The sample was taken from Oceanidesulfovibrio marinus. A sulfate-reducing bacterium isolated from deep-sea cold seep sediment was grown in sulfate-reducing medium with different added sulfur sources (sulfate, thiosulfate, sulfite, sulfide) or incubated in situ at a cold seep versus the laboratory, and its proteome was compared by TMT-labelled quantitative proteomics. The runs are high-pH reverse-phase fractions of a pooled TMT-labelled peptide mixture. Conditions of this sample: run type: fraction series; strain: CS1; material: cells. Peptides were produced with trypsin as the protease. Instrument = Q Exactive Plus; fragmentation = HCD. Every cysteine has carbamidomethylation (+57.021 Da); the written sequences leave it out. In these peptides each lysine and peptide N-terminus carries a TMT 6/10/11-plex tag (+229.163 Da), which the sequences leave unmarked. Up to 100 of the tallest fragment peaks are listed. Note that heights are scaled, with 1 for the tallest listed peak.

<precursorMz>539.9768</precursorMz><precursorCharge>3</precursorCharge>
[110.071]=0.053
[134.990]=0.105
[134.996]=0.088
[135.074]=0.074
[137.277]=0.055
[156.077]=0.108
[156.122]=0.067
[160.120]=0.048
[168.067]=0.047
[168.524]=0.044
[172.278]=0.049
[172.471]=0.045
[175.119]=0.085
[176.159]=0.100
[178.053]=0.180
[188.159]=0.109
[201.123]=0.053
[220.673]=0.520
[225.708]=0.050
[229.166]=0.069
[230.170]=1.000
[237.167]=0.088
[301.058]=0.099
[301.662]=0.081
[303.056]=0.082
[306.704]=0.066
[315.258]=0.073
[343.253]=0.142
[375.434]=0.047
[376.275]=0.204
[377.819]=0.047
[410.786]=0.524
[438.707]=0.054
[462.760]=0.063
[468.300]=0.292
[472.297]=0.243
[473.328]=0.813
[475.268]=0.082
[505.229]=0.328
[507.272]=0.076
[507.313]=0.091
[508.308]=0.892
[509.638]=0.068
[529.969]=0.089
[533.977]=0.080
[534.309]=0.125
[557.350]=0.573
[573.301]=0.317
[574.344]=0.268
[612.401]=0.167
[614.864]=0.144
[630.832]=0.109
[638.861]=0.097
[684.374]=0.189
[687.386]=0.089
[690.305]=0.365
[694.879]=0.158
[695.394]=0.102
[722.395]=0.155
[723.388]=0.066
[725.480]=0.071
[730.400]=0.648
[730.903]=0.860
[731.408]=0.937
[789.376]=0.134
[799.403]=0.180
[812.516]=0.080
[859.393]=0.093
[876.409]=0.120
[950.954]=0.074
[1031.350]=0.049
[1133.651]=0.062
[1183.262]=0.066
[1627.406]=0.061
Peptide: CDANVSIRPK
Reliability: very strong, 99%
Modifications: only the fixed ones
Chemical formula: C63[13C]8H122N18[15N]2O20S
Calculated mass: 1616.9074 Da
Mass error: +0.7 ppm
Share of listed intensity explained: 34%
Backbone bonds with an ion: 7 of 9
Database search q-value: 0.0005
Protein's organism: Oceanidesulfovibrio marinus
What each peak is:
- y1, 376.275
- y2, 473.328
- y2^2, 237.167
- y8^2, 557.350
- y9^2, 614.864
- b2, 505.229
- b4, 690.305
- b5, 789.376
- b6, 876.409
- b8^2, 573.301
- y3-17, 612.401
- y3-17^2, 306.704
- y4-17, 725.480
- y5-17, 812.516
- precursor-18^3, 533.977
- cleaved tag, 230.170
- precursor-18^3 isotope, 534.309